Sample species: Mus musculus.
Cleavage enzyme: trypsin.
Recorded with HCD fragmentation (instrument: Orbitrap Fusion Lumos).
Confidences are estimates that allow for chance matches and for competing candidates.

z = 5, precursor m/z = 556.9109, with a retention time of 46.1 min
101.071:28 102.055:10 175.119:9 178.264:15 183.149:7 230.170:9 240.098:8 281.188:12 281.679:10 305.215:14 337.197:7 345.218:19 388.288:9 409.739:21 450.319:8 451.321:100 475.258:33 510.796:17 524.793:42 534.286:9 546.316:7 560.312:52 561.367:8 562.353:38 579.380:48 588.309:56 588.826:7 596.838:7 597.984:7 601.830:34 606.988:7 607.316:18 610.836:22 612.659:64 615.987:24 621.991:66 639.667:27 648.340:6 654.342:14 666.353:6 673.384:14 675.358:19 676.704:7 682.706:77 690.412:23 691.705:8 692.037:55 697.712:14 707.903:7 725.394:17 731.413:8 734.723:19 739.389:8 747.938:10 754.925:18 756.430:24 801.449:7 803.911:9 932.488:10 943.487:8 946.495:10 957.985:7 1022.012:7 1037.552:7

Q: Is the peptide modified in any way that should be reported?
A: Yes, list a TMTpro tag on the N-terminus and a TMTpro tag on K18.

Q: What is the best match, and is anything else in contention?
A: (tmtpro)-IRDEMVATEQERTPLQQK(tmtpro) (prob. 99%)

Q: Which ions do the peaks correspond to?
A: 451.321 y1 | 621.991 b13^3 | 588.309 b12^3 | 692.037 b15^3 | 560.312 b7^2 | 579.380 y2 | 524.793 b6^2 | 562.353 y2-NH3 | 601.830 b8-H2O^2 | 475.258 b5^2 | 101.071 imm(Q) | 690.412 y3-NH3 | 610.836 b8^2 | 409.739 b4^2 | 675.358 b9^2 | 345.218 b3^2 | 734.723 b16^3 | 305.215 cleaved tag | 654.342 b14^3 | 281.679 y2-NH3^2 | 102.055 imm(E) | 932.488 b13^2 | 803.911 b11^2 | 739.389 b10^2 | 561.367 y2-H2O | 801.449 b4-NH3 | 707.903 y9-NH3^2 | 1037.552 b15^2 | 666.353 b9-H2O^2

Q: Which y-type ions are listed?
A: y1 and y2.